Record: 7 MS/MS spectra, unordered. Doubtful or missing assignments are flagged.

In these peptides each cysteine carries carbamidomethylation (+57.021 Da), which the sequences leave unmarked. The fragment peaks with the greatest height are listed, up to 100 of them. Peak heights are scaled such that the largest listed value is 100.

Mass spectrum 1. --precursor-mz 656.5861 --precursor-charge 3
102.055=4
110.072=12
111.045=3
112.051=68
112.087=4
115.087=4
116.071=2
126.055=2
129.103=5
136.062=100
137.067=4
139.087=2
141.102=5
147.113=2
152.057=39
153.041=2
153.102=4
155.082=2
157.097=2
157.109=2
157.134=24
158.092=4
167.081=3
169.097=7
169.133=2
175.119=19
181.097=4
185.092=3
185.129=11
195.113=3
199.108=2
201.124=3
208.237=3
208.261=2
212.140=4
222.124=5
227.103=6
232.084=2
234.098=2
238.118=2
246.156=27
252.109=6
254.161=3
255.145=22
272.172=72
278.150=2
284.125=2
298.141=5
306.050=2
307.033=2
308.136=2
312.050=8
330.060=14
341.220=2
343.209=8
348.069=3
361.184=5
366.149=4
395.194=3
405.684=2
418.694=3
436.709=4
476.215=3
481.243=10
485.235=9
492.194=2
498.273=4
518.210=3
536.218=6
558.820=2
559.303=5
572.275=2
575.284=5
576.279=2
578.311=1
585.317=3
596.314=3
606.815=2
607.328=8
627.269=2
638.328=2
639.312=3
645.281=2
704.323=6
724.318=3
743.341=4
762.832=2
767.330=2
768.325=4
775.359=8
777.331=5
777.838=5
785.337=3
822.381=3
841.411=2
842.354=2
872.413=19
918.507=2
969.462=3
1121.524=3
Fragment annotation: 175.119 = y1, 246.156 = y2, 361.184 = y3, 181.097 = y3²⁺, 476.215 = y4, 575.284 = y5, 704.323 = y6, 775.359 = y7, 872.413 = y8, 436.709 = y8²⁺, 969.462 = y9, 485.235 = y9²⁺, 252.109 = b3, 366.149 = b4, 157.109 = y1-H2O, 158.092 = y1-NH3, 234.098 = b3-H2O, 536.218 = b6-H3PO4, 102.055 = imm E, 110.072 = imm H, 112.087 = imm R-NH3
Peptide matches:
- GGHNT[+79.9663]SPST[+79.9663]PPAEVDDAR	45%
- GGHNTS[+79.9663]PST[+79.9663]PPAEVDDAR	20%
- GGHNT[+79.9663]SPS[+79.9663]TPPAEVDDAR	20%
- GGHNTS[+79.9663]PS[+79.9663]TPPAEVDDAR	5%

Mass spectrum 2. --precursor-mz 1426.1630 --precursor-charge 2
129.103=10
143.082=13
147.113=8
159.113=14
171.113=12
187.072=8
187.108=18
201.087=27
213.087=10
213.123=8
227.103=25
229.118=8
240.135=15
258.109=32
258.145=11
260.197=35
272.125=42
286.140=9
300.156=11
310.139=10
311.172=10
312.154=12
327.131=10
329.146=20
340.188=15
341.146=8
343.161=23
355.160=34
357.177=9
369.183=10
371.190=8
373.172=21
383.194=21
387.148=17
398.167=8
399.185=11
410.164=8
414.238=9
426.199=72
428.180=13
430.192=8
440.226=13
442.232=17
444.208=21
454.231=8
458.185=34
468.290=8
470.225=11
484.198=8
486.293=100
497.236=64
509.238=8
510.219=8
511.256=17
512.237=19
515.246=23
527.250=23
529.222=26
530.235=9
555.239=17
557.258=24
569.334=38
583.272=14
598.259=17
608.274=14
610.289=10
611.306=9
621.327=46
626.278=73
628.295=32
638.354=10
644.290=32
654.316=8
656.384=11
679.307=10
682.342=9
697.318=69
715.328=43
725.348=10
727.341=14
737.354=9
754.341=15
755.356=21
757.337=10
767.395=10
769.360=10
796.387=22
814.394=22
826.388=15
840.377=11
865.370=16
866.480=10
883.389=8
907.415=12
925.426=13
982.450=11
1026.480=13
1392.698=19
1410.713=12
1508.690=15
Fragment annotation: 147.113 = y1, 260.197 = y2, 486.293 = y4, 754.341 = y6, 883.389 = y7, 982.450 = y8, 1508.690 = y13, 187.108 = b2, 258.145 = b3, 373.172 = b4, 444.208 = b5, 515.246 = b6, 644.290 = b7, 715.328 = b8, 814.394 = b9, 129.103 = y1-H2O, 569.334 = y5-H3PO4, 865.370 = y7-H2O, 1410.713 = y13-H3PO4, 240.135 = b3-H2O, 355.160 = b4-H2O, 426.199 = b5-H2O, 497.236 = b6-H2O, 626.278 = b7-H2O, 697.318 = b8-H2O, 796.387 = b9-H2O, 925.426 = b10-H2O, 1026.480 = b11-H2O, 159.113 = a2, 143.082 = internal AA, 171.113 = internal VA, 187.072 = internal AD, 201.087 = internal AE, 213.087 = internal PD, 227.103 = internal EP, 229.118 = internal VE, 258.109 = internal ADA, 272.125 = internal AAE, 286.140 = internal VAD, 300.156 = internal EAV, 329.146 = internal ADAA, 340.188 = internal PEL, 343.161 = internal AAEA, 357.177 = internal VADA, 371.190 = internal AEAV, 414.238 = internal SQVV, 428.180 = internal PDSQ, 430.192 = internal DSQV, 527.250 = internal PDSQV
Peptide matches:
- SVADAAEAVETVAEPDSQVVEST[+79.9663]PELK	90%
- SVADAAEAVETVAEPDSQVVES[+79.9663]TPELK	10%
Formula: C117H192N29O51P
Precursor error: +1.9 ppm
Explained intensity: 63%
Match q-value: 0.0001
Residues the ladder does not order: S1-V2, E10-E14, P15-V19, S22-T23, P24-E25

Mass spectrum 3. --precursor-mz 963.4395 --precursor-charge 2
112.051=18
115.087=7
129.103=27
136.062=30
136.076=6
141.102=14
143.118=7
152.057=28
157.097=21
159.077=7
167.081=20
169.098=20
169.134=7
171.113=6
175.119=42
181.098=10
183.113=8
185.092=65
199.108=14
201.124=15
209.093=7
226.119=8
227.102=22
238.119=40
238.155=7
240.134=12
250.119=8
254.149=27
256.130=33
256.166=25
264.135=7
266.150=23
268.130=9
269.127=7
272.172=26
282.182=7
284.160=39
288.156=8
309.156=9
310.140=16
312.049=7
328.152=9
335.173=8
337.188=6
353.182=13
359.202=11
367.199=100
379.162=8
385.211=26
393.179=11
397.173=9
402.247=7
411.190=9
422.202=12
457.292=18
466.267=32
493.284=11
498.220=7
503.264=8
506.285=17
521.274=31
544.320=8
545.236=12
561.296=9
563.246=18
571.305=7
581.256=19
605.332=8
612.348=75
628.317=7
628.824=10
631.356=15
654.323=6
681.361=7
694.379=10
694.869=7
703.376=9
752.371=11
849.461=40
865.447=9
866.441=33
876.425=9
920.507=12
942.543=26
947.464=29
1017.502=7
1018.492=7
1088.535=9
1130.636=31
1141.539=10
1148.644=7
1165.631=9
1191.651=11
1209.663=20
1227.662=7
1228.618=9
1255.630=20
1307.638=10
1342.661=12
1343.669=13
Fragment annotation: 175.119 = y1, 457.292 = y4, 544.320 = y5, 631.356 = y6, 942.543 = y9, 1307.638 = y12, 654.323 = y12²⁺, 185.092 = b2, 256.130 = b3, 353.182 = b4, 506.285 = y10-H3PO4²⁺, 1209.663 = y12-H3PO4, 605.332 = y12-H3PO4²⁺, 167.081 = b2-H2O, 238.119 = b3-H2O, 335.173 = b4-H2O, 422.202 = b5-H3PO4, 521.274 = b6-H3PO4, 157.097 = a2, 266.150 = internal PAP, 288.156 = internal LSS, 385.211 = internal LSSP
Peptide matches:
- SPAPS[+79.9663]VPTS[+79.9663]PTLSSPGKR	90%
Formula: C76H130N22O32P2
Precursor error: -2.7 ppm
Explained intensity: 29%
Residues the ladder does not order: S1-P2, S5-V6, P7-S9, P10-L12, P15-K17

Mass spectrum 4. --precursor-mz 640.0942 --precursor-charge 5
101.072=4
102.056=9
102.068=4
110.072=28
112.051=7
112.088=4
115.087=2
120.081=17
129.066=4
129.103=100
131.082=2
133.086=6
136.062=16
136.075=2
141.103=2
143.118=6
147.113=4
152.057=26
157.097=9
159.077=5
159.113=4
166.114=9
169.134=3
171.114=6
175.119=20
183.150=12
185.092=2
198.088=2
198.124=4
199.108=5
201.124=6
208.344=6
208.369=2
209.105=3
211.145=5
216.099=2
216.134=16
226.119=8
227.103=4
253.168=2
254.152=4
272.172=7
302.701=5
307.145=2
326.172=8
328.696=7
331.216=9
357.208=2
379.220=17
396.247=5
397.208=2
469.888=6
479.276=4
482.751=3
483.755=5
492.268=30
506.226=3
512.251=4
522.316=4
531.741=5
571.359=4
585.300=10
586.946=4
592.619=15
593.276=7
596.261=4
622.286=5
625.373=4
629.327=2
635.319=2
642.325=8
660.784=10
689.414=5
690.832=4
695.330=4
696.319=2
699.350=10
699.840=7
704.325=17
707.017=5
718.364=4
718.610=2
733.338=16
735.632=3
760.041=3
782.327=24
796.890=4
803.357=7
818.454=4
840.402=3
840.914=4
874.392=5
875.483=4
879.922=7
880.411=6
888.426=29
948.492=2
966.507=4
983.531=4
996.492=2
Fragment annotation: 147.113 = y1, 307.145 = y2, 803.357 = y8, 874.392 = y9, 506.226 = y10²⁺, 704.325 = y14²⁺, 469.888 = y14³⁺, 622.286 = b4, 531.741 = b8²⁺, 596.261 = b9²⁺, 660.784 = b10²⁺, 782.327 = b13²⁺, 129.103 = y1-H2O, 695.330 = y14-H2O²⁺, 396.247 = b3-H3PO4, 482.751 = b8-H3PO4²⁺, 733.338 = b13-H3PO4²⁺, 101.072 = imm Q, 102.056 = imm E, 110.072 = imm H, 112.088 = imm R-NH3
Peptide matches:
- RRT[+79.9663]QPIDDEEAGDIIPLDAHAGGGHSTCK	90%
Formula: C128H207N42O50PS
Precursor error: -1.8 ppm
Explained intensity: 34%
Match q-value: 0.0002
Residues the ladder does not order: R1-Q4, P5-D8, A11-D13, P16-A19, G22-T27

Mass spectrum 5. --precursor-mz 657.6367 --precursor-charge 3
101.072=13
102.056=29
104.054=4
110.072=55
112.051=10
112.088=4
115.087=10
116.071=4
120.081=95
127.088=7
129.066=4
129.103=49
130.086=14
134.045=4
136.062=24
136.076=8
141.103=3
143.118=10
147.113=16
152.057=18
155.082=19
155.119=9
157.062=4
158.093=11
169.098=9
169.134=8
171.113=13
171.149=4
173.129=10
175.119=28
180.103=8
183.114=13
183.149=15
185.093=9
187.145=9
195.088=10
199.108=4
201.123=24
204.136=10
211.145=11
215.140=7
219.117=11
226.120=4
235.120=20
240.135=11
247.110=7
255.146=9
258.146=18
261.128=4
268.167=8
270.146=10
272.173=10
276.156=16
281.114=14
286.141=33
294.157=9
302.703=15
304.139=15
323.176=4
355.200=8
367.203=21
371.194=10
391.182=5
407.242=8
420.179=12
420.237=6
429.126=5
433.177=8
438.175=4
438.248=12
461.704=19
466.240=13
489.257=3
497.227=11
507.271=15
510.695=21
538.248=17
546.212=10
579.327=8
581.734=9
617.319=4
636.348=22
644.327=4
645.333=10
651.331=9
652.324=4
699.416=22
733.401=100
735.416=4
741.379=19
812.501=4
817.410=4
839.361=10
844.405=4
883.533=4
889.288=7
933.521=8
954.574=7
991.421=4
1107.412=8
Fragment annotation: 175.119 = y1, 466.240 = y4, 579.327 = y5, 636.348 = y6, 733.401 = y7, 367.203 = y7²⁺, 933.521 = y9, 158.093 = y1-NH3, 438.175 = b5-H3PO4, 510.695 = b11-H2O²⁺, 1107.412 = b12-H2O, 240.135 = internal GLS-H2O, 258.146 = internal GLS, 268.167 = internal LPG, 355.200 = internal SLPG, 110.072 = imm H, 112.088 = imm R-NH3, 120.081 = imm F
Peptide matches:
- S[+79.9663]GHSSASGSSLSLPGLSFGR	35%
- SGHSS[+79.9663]ASGSSLSLPGLSFGR	15%
- SGHSSASGSS[+79.9663]LSLPGLSFGR	10%
- SGHSSASGS[+79.9663]SLSLPGLSFGR	10%
- anything else	30%

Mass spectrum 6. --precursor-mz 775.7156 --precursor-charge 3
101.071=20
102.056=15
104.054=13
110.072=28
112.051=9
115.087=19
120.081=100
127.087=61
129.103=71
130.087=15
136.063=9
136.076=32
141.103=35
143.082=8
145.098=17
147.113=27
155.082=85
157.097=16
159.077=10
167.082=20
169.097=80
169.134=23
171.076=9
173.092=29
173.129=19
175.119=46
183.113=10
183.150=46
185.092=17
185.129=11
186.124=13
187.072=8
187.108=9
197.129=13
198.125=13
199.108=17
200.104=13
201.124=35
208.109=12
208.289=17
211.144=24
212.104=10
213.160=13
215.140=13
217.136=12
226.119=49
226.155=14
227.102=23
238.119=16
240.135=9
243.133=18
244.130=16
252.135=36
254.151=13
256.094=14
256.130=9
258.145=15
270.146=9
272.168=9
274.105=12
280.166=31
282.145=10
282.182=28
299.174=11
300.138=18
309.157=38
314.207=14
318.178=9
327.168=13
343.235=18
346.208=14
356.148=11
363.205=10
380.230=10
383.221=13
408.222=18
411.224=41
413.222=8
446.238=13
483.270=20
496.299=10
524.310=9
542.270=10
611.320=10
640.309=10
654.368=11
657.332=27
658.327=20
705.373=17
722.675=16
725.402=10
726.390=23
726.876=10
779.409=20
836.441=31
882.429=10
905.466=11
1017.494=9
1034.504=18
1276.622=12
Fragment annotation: 147.113 = y1, 346.208 = y3, 483.270 = y4, 611.320 = y5, 836.441 = y7, 155.082 = b2, 226.119 = b3, 327.168 = b4, 129.103 = y1-H2O, 130.087 = y1-NH3, 258.145 = y2-NH3, 905.466 = y8-H3PO4, 1034.504 = y9-H3PO4, 1276.622 = y11-H3PO4, 779.409 = y14-H3PO4²⁺, 208.109 = b3-H2O, 309.157 = b4-H2O, 408.222 = b5-H2O, 127.087 = a2, 198.125 = a3, 299.174 = a4, 252.135 = internal PAT-H2O, 270.146 = internal PAT, 282.182 = internal PAI, 300.138 = internal MPA, 314.207 = internal TVL, 411.224 = internal PAIE, 413.222 = internal LMPA, 524.310 = internal PAIEI, 101.071 = imm Q, 102.056 = imm E, 104.054 = imm M, 110.072 = imm H
Peptide matches:
- GPATVLMPAIEIES[+79.9663]PQQHAQK	99%
Formula: C98H162N27O34PS
Precursor error: +0.6 ppm
Explained intensity: 40%
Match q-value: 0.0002
Residues the ladder does not order: G1-P2, V5-S14, P15-Q16, A19-Q20

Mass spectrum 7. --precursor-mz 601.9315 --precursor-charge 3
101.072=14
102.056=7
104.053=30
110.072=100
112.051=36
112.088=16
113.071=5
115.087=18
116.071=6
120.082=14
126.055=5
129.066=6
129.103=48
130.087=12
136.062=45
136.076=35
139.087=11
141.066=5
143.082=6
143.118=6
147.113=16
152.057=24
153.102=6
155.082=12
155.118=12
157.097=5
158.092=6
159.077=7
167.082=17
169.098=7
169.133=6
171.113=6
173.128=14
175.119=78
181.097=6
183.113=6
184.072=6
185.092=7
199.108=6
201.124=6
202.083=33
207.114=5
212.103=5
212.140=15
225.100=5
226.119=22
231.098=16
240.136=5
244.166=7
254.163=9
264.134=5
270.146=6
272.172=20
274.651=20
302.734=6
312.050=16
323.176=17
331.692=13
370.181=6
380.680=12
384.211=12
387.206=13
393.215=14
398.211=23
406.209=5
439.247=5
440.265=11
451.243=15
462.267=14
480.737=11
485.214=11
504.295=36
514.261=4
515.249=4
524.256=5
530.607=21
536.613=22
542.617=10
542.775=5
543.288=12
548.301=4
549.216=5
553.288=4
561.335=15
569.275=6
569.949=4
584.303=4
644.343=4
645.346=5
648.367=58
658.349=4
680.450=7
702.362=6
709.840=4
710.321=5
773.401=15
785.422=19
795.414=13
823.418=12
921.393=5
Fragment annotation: 175.119 = y1, 462.267 = y4, 561.335 = y5, 648.367 = y6, 785.422 = y7, 393.215 = y7²⁺, 158.092 = y1-NH3, 384.211 = y7-H2O²⁺, 524.256 = y9-H2O²⁺, 370.181 = b4-H3PO4, 485.214 = b5-H3PO4, 569.275 = prec-H3PO4³⁺, 110.072 = imm H, 112.088 = imm R-NH3
Peptide matches:
- SRGS[+79.9663]DVGS[+79.9663]IHSVSSIR	50%
- S[+79.9663]RGSDVGS[+79.9663]IHSVSSIR	35%

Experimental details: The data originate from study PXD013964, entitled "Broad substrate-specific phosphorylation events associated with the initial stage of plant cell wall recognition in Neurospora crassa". The analysed material came from Neurospora crassa. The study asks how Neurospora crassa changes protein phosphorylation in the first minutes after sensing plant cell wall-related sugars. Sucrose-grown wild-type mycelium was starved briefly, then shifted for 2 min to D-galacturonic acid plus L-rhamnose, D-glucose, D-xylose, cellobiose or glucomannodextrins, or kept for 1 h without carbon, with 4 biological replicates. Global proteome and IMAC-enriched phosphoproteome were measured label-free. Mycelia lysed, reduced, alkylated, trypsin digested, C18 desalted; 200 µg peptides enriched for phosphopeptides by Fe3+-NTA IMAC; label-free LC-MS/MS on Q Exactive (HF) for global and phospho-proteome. Protease used: trypsin.